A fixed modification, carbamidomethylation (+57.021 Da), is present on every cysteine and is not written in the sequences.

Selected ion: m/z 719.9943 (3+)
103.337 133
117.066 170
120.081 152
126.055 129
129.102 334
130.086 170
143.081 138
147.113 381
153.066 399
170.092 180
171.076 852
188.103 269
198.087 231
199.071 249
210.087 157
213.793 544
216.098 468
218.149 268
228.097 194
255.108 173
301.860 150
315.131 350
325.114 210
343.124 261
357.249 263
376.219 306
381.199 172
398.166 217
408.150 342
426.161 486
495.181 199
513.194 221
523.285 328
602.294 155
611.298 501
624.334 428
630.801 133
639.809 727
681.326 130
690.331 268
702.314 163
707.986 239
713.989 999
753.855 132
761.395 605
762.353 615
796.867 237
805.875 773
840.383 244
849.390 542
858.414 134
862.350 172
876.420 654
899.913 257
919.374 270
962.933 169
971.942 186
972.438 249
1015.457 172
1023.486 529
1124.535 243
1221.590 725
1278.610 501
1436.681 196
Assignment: QSGSTSSSGTGPTFDHTFGTAK (prob. 99%)
Modified residues: none
Formula: C90H136N26O36
Precursor error: +0.0 ppm
Matched intensity: 71%
Cleavages seen: 19 of 21
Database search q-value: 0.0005
Protein match: MAM and LDL-receptor class A domain-containing protein 1 (MALRD1, A0A2B4S394)
Residues: 2069-2090
Taxon: Stylophora pistillata
What each peak is: 120.081: Imm-F, 129.102: y1-H2O, 130.086: y1-NH3, 147.113: y1, 188.103: a2, 198.087: b2-H2O, 199.071: b2-NH3, 216.098: b2, 218.149: y2, 255.108: b3-H2O, 343.124: b4-NH3, 376.219: y4, 381.199: y7 2+, 523.285: y5, 602.294: y11-H2O 2+, 611.298: y11 2+, 624.334: y6, 630.801: y12-H2O 2+, 639.809: y12 2+, 681.326: y13-H2O 2+, 690.331: y13 2+, 713.989: precursor-H2O 3+, 761.395: y7, 762.353: y15 2+, 796.867: y16-H2O 2+, 805.875: y16 2+, 840.383: y17-H2O 2+, 849.390: y17 2+, 858.414: y8-H2O, 862.350: b10-H2O, 876.420: y8, 899.913: y18 2+, 919.374: b11-H2O, 962.933: y20-H2O 2+, 971.942: y20 2+, 972.438: y20 2+ M+1, 1015.457: y21 2+, 1023.486: y9, 1124.535: y10, 1221.590: y11, 1278.610: y12, 1436.681: y14

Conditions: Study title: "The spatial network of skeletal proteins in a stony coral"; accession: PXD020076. The sample material stems from Stylophora pistillata. Conditions of this sample: material: skeleton (cleaned skeletal powder); treatment: BS3 cross-linking; extract: EDTA-soluble skeletal organic matrix. Proteolysis: trypsin. Which instrument? Q Exactive HF.